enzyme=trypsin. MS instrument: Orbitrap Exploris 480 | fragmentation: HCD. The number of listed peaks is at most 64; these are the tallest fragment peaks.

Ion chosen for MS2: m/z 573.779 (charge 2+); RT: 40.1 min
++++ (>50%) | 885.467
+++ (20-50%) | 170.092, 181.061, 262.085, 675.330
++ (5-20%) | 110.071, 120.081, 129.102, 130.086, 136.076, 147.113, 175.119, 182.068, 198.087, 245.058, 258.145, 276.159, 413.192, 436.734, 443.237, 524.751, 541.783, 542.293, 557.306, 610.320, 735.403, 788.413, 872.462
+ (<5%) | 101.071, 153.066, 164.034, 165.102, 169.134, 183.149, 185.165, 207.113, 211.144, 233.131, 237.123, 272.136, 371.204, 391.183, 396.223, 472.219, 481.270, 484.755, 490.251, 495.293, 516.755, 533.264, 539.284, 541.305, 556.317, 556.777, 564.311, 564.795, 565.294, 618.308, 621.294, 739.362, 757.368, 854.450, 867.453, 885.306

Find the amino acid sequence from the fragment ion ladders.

Precursor m/z 573.779 at 2+ works out to 1145.543 Da neutral mass.

Stepping through the y ions from the C-terminus, beginning from water plus a proton (19.018):
y1 147.113: +128.095 = K
y3 391.183: +244.070 = a mass that would fit D + E, or M(+15.99) + P
y4 490.251: +99.068 = V
y5 618.308: +128.057 = Q
y6 675.330: +57.022 = G
y7 788.413: +113.083 = L/I
y8 885.467: +97.054 = P
Whole peptide (MH+) minus the last y ion: 261.08 = a mass that would fit C(+57.02) + T, or M(+15.99) + N

For the b series, read from the N-terminus and start from a proton (1.007):
b2 262.085: +261.078 = a mass that would fit C(+57.02) + T, or M(+15.99) + N
b4 472.219: +210.134 = a mass that would fit L/I + P

These steps get as far as <261.078>PLGQV<244.070>K, leaving the gaps open. Any L could be I.

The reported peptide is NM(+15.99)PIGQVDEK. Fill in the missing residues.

261.078: NM(+15.99), 261.078 by calculation
244.070: DE, 244.070 by calculation
Calculated mass 1145.539 Da; observed 1145.543 Da.

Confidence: 99%
Assigned peaks: 101.07 -> imm. Q, 129.10 -> y1-H2O, 130.09 -> y1-NH3, 147.11 -> y1, 183.15 -> internal PI-CO, 198.09 -> b2-CH4SO, 211.14 -> internal PI, 245.06 -> b2-NH3, 258.15 -> y2-H2O, 262.09 -> b2, 391.18 -> y3, 396.22 -> internal PIGQ, 443.24 -> y8²⁺, 472.22 -> b4, 484.76 -> y9-CH4SO²⁺, 490.25 -> y4, 495.29 -> internal PIGQV, 516.76 -> y9²⁺, 610.32 -> internal PIGQVD, 618.31 -> y5, 675.33 -> y6, 788.41 -> y7, 867.45 -> y8-H2O, 885.47 -> y8
Likely also present: FQHPVAGTYK (2+), giving 413.19 -> b3, 539.28 -> y5, 735.40 -> y7, 872.46 -> y8